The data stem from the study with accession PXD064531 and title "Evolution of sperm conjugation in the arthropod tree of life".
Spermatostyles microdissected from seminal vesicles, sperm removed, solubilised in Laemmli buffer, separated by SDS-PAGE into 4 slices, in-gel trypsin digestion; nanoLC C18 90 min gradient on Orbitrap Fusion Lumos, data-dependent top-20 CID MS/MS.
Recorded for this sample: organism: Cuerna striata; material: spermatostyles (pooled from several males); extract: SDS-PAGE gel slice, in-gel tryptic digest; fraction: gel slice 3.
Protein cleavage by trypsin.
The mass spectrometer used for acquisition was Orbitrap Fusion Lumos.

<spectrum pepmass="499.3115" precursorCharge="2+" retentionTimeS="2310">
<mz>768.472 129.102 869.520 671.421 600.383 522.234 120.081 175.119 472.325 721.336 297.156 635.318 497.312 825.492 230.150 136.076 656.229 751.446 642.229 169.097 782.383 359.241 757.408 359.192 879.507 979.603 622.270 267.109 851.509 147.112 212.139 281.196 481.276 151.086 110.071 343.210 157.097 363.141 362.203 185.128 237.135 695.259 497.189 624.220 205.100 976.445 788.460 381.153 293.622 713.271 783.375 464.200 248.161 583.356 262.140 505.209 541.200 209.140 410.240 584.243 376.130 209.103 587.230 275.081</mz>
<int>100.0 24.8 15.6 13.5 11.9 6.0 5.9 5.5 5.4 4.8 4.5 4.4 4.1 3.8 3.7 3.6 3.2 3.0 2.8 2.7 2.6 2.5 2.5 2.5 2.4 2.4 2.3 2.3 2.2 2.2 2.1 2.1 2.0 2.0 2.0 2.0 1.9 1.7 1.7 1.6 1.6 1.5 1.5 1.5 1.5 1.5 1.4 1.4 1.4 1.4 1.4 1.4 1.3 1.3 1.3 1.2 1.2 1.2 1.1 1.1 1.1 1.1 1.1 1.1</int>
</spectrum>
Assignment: KTPAQIALR
Assignment confidence: 99%
Competing matches: n/a
Modifications: none; Molecular formula: C44H80N14O12; Mass error: +0.4 ppm; Intensity explained: 59%; Order not fixed by the main ion series: A7-L8
Labelled peaks:
768.472 y7+
869.520 y8+
671.421 y6+
600.383 y5+
175.119 y1+
472.325 y4+
297.156 internal PAQ
230.150 b2+
751.446 y7-NH3+
169.097 internal PA
359.241 y3+
851.509 y8-H2O+
212.139 b2-H2O+
481.276 internal PAQIA
185.128 internal IA
583.356 y5-NH3+
410.240 internal PAQI